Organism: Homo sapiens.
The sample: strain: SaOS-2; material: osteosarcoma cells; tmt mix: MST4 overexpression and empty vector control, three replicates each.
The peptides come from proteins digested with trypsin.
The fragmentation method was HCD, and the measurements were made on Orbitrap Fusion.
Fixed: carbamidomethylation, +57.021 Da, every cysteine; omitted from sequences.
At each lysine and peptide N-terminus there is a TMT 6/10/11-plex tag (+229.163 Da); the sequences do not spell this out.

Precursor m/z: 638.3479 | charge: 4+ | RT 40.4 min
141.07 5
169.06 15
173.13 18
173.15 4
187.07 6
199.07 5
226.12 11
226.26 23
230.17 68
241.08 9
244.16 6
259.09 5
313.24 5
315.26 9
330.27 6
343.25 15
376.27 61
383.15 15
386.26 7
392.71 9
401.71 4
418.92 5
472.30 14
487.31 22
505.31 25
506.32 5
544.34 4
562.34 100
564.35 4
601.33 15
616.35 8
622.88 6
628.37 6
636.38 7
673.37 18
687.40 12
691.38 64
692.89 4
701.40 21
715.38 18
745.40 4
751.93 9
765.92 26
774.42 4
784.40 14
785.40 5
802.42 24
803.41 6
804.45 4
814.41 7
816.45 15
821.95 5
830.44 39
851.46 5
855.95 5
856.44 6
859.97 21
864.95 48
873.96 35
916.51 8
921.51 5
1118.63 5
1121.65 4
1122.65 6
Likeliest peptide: IEENSLKEEESIEGEK, confident
Elemental formula: C101[13C]12H187N22[15N]3O40
Calculated mass: 2549.3681 Da
Intensity explained: 72%
Cleavages seen: 13 of 15
Protein's organism: Homo sapiens
Neutral mass: 2549.362 Da
Order taken from the database: L6-E8
Fragment annotation: y3 562.34; tag ion 230.17; y4 691.38; y1 376.27; b11-18(2+) 864.95; b10(2+) 830.44; b11(2+) 873.96; b9(2+) 765.92; y2 505.31; b5 802.42; y2-18 487.31; b8(2+) 701.40; b4 715.38; y4-18 673.37; EG-18 internal 169.06; b1 343.25; b3 601.33; b5-18 784.40; b2 472.30; EE-18 internal 241.08; a1 315.26; KEE internal 616.35; b7-17(2+) 628.37; EG internal 187.07; y2-18(2+) 244.16; b5-17 785.40; EE internal 259.09; a5 774.42; b8-17(2+) 692.89